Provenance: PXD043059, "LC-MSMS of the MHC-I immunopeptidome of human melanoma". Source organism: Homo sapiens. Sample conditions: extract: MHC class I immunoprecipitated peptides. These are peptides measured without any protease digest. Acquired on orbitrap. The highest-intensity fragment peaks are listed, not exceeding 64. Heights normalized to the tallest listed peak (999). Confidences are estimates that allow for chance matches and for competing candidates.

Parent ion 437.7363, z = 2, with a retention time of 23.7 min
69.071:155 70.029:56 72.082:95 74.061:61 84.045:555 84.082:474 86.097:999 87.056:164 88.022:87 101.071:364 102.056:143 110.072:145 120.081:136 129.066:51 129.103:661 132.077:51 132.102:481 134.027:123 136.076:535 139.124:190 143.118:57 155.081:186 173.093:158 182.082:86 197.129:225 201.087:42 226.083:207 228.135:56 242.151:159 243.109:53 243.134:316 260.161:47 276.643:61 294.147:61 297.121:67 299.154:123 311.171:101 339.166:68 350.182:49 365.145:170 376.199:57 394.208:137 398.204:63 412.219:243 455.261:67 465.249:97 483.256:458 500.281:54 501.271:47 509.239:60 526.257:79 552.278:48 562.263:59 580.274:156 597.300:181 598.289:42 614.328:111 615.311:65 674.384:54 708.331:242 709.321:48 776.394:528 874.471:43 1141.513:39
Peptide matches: {"EAKTANQL": "secure"}
Monoisotopic mass: 873.4556 Da
Explained intensity: 49%
Cleavages seen: 4 of 7
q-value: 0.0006
Taxon: Homo sapiens
Measured neutral mass: 873.458 Da
Ions assigned: Imm-L/I = 86.097 | Imm-E-H2O = 84.045 | y1 = 132.102 | Imm-K-NH3 = 84.082 | b5-H2O = 483.256 | Imm-Q = 101.071 | y2-NH3 = 243.134 | b4-H2O = 412.219 | b6-H2O = 597.300 | Imm-N = 87.056 | y2-H2O = 242.151 | a2 = 173.093 | a1 = 102.056 | b6-H2O(2+) = 299.154 | b3-H2O = 311.171 | b6 = 615.311 | Imm-T = 74.061 | y6 = 674.384 | b5 = 501.271 | y2 = 260.161 | b6-NH3 = 598.289 | b2 = 201.087